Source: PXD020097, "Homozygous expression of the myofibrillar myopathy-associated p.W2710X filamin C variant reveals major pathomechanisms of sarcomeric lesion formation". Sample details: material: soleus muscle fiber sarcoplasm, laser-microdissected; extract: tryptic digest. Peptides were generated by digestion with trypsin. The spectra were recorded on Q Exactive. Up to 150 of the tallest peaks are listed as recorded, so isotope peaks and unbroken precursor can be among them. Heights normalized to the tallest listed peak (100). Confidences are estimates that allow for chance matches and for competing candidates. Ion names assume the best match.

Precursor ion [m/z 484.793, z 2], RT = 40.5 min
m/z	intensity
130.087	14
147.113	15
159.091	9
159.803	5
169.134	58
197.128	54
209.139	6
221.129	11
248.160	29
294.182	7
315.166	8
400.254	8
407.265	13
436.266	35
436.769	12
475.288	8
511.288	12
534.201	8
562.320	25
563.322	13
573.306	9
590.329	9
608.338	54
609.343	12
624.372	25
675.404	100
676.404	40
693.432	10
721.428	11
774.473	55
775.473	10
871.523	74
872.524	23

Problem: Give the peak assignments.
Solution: [(147.113, "y1"), (248.160, "y2"), (475.288, "y4"), (562.320, "y5"), (675.404, "y6"), (774.473, "y7"), (871.523, "y8"), (436.266, "y8^2"), (294.182, "b3"), (407.265, "b4"), (608.338, "b6"), (721.428, "b7"), (130.087, "y1-NH3"), (590.329, "b6-H2O"), (693.432, "a7"), (169.134, "internal PV-CO"), (197.128, "internal PV"), (315.166, "internal ISN"), (511.288, "internal PVISN"), (624.372, "internal PVISNI"), (436.769, "y8^2 isotope"), (563.322, "y5 isotope"), (609.343, "b6 isotope"), (676.404, "y6 isotope"), (775.473, "y7 isotope"), (872.524, "y8 isotope")]

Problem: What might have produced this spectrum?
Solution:
1) PPVISNITK - near certain

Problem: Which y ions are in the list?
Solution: y1, y2, y4, y5, y6, y7 and y8.

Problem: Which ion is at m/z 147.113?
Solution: Peak at m/z 147.113, assigned y1: the last residue (K), charge 1+.

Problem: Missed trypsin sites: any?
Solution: No, none.